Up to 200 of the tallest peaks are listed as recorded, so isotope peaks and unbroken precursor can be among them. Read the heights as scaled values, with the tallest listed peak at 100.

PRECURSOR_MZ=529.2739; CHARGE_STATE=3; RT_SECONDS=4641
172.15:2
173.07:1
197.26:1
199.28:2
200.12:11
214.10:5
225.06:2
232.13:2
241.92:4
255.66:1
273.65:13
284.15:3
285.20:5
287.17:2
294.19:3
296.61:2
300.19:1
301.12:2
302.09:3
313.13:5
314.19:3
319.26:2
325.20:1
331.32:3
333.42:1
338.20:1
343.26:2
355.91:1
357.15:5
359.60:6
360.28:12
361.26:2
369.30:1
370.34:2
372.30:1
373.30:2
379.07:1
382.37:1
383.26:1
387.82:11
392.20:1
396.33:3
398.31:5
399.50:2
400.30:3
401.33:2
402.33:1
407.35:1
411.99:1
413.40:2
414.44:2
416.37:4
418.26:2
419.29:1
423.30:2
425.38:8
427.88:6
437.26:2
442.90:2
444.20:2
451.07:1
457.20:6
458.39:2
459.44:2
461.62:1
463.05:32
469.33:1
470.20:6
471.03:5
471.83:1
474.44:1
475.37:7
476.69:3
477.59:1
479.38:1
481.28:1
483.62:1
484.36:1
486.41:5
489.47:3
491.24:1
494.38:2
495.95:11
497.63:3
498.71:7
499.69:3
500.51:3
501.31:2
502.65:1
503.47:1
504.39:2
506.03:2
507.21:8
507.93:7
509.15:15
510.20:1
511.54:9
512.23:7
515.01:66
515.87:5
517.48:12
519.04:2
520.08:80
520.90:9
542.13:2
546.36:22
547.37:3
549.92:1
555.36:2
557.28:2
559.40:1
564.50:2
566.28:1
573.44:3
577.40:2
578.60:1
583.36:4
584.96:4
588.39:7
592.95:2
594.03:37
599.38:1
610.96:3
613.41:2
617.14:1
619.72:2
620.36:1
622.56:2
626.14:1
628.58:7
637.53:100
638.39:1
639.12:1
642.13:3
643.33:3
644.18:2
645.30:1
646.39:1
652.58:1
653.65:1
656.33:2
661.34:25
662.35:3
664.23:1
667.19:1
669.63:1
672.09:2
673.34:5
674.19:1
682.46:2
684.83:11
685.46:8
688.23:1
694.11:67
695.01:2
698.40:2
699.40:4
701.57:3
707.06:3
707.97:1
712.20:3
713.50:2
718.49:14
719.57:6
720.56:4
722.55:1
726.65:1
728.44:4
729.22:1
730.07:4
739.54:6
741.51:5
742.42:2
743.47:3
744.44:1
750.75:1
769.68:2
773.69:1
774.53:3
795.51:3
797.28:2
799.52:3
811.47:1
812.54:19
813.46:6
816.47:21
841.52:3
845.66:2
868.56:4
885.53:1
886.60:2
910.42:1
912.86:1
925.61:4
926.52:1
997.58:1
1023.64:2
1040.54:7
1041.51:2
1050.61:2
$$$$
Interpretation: (+43.01)-GVLSHGFALDGEGRK
ID confidence: 0.90
Mods: carbamylation on the N-terminus; Elemental formula: C68H108N22O22; Theoretical neutral mass: 1584.8009 Da; Mass error: -0.6 ppm; Cleavages seen: 9 of 14; Source protein: Isoleucine--tRNA ligase (ileS, Q45477); Protein positions: 580-594; Organism: Bacillus subtilis
Peaks accounted for: 200.12 b(2), 273.65 y(5)++, 313.13 b(3), 360.28 y(3), 361.26 y(3) M+1, 387.82 y(7)++, 400.30 b(4), 423.30 y(8)++, 425.38 y(12)+++, 463.05 y(13)+++ or b(9)++, 495.95 y(14)+++, 546.36 y(5), 547.37 y(5) M+1, 594.03 y(11)++, 637.53 y(12)++, 643.33 y(6)-H2O, 644.18 y(6)-H2O M+1, 661.34 y(6), 662.35 y(6) M+1, 684.83 y(13)-H2O++, 694.11 y(13)++, 743.47 y(14)++, 774.53 y(7), 812.54 b(8), 813.46 b(8) M+1, 925.61 b(9), 926.52 b(9) M+1, 1040.54 b(10), 1041.51 b(10) M+1

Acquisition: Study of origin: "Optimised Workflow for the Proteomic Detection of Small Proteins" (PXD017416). Species: Bacillus subtilis subsp. subtilis str. 168. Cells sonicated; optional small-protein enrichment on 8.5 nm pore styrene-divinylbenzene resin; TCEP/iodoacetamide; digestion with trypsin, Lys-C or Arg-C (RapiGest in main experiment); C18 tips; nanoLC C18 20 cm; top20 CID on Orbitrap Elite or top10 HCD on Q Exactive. Sample details: strain: 168 trp+; material: cells; extract: Lys-C digest; method: LTQ Orbitrap Elite, CID. The proteins were cleaved with trypsin. Fragment ions were generated by CID. Fragment m/z values are accurate only to about 0.5.